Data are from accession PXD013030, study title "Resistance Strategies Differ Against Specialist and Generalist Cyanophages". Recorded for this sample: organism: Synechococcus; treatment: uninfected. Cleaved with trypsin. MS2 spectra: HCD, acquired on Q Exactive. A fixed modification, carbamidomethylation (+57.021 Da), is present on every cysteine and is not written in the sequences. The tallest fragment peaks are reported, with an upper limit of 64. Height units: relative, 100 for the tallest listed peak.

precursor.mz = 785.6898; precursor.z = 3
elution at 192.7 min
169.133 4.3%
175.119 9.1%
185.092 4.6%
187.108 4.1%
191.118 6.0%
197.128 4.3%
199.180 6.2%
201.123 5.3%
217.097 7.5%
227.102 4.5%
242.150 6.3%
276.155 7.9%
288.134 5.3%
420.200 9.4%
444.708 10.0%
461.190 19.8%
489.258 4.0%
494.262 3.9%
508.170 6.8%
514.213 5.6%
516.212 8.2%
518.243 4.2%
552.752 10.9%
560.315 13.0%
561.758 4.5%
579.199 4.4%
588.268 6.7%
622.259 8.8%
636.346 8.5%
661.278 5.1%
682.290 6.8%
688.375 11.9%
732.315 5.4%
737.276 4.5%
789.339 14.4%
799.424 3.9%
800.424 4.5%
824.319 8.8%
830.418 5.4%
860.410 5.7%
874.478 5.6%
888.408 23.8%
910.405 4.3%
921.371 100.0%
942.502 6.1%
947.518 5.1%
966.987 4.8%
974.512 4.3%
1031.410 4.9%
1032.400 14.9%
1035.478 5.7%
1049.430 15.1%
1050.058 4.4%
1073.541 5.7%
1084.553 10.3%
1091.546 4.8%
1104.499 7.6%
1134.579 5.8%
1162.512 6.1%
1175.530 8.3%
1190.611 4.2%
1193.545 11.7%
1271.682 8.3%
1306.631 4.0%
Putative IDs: {"PETGEFAGVFSAIQPSDSDMGGR": "99%"}
Molecular formula: C100H151N27O37S; Calculated monoisotopic mass: 2354.0485 Da; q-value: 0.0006; Measured neutral mass: 2354.048 Da; Peptide ends: one end was not made by the enzyme
Explained peaks:
y1	175.119
internal PS	185.092
b2	227.102
internal IQ	242.150
y4	420.200
y9++	461.190
b5	514.213
y10-H2O++	516.212
y6	622.259
b6	661.278
b7	732.315
b8	789.339
y8	824.319
a9	860.410
b9	888.408
y9	921.371
y10-H2O	1031.410
y10-NH3	1032.400
b10	1035.478
y10	1049.430
b11-H2O	1104.499
y11	1162.512
b12-H2O	1175.530
b12	1193.545
b13	1306.631